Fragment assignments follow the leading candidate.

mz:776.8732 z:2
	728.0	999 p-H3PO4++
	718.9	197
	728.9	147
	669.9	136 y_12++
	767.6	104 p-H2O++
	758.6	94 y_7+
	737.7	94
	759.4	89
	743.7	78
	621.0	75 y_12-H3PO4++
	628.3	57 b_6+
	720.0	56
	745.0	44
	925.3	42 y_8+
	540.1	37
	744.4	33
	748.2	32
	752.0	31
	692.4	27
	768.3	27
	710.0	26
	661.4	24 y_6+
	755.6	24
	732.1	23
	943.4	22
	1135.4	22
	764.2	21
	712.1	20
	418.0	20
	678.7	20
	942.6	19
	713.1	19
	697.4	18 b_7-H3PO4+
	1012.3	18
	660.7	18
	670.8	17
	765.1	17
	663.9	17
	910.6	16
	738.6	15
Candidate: VDGKLDS(ph)PSRSPSK - 0.95
Mods: phosphorylation on S7; Elemental formula: C61H106N19O26P; Calculated mass: 1551.7294 Da; Bond coverage: 4 of 13; Source protein: Phospholipid transfer protein C2CD2L (C2cd2l, Q80X80); Protein positions: 458-471; Organism: Mus musculus; Neutral mass: 1551.732 Da; Residues whose order the peaks leave open: V1-D2, G3-D6, S9-K14

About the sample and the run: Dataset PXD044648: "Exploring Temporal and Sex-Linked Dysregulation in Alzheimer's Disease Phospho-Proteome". The analysed material came from Mus musculus. The sample: material: hippocampus; time: 9 months of age; extract: TiO2-enriched phosphopeptides. Enzymatic digestion was performed using trypsin. Peptides were fragmented with CID and the spectra were recorded on LTQ Orbitrap Elite. Expect fragment mass errors of up to 0.5 m/z.